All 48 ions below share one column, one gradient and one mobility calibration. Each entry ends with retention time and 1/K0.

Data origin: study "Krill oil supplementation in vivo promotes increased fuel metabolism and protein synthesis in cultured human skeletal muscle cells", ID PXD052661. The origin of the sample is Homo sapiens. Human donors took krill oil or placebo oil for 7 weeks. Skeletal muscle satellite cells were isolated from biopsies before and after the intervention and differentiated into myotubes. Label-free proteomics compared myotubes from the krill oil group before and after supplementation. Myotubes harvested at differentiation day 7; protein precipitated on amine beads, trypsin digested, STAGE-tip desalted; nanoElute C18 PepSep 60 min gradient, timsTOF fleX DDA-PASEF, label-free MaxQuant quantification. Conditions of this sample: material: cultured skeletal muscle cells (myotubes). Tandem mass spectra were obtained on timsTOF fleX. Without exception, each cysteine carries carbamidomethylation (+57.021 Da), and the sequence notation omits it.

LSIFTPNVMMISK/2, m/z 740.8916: 45.8 min, 1/K0 0.912
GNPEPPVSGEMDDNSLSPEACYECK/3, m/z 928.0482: 27.5 min, 1/K0 0.903
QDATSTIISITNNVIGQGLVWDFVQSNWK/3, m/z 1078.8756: 65.3 min, 1/K0 0.996
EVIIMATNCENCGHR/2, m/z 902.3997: 16.9 min, 1/K0 1.022
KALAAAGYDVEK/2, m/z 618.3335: 11.9 min, 1/K0 0.872
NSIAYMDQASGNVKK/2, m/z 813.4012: 14.1 min, 1/K0 0.981
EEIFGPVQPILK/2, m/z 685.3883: 38.5 min, 1/K0 0.886
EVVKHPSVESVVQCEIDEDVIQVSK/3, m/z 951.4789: 36.3 min, 1/K0 0.924
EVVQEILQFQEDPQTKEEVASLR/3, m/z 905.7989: 39.5 min, 1/K0 0.897
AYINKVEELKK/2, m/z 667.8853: 12.2 min, 1/K0 0.888
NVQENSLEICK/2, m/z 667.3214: 16.4 min, 1/K0 0.864
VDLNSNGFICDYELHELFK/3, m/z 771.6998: 46.2 min, 1/K0 0.854
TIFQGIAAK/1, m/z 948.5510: 22.9 min, 1/K0 1.274
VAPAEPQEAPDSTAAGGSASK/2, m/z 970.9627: 12.4 min, 1/K0 1.025
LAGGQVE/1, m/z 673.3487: 9.8 min, 1/K0 1.063
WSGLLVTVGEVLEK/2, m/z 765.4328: 52.8 min, 1/K0 0.927
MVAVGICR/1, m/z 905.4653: 17.8 min, 1/K0 1.268
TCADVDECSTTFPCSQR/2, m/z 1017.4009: 18.3 min, 1/K0 1.019
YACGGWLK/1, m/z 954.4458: 18.8 min, 1/K0 1.268
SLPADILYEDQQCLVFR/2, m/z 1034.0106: 47.0 min, 1/K0 1.074
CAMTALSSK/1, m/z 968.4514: 11.7 min, 1/K0 1.267
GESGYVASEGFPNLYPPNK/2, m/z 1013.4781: 33.3 min, 1/K0 1.066
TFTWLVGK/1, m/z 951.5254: 32.5 min, 1/K0 1.270
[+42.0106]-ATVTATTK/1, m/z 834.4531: 11.6 min, 1/K0 1.209
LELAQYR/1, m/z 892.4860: 17.5 min, 1/K0 1.253
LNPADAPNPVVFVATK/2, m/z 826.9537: 36.2 min, 1/K0 0.961
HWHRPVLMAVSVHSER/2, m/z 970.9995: 37.7 min, 1/K0 1.111
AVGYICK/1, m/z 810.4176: 10.8 min, 1/K0 1.172
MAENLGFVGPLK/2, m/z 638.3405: 32.9 min, 1/K0 0.857
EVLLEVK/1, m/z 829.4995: 21.7 min, 1/K0 1.213
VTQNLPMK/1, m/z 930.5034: 12.4 min, 1/K0 1.268
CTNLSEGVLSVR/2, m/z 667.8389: 25.0 min, 1/K0 0.876
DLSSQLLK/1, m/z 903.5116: 25.6 min, 1/K0 1.269
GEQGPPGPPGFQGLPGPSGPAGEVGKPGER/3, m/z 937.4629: 29.1 min, 1/K0 0.892
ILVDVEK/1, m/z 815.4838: 18.1 min, 1/K0 1.200
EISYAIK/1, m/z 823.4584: 15.8 min, 1/K0 1.207
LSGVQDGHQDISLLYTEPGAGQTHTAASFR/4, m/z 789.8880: 29.3 min, 1/K0 0.918
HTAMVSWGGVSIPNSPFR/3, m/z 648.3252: 38.3 min, 1/K0 0.861
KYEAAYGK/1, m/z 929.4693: 2.5 min, 1/K0 1.274
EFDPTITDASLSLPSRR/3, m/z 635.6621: 31.8 min, 1/K0 0.864
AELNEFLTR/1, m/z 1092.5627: 26.8 min, 1/K0 1.275
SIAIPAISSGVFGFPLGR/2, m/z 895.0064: 56.3 min, 1/K0 0.995
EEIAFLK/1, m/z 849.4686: 32.8 min, 1/K0 1.224
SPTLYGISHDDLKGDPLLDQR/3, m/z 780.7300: 30.7 min, 1/K0 0.888
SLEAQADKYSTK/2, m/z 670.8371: 9.9 min, 1/K0 0.908
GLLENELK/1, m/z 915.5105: 21.7 min, 1/K0 1.275
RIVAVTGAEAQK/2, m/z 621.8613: 9.5 min, 1/K0 0.859
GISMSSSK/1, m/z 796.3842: 7.9 min, 1/K0 1.187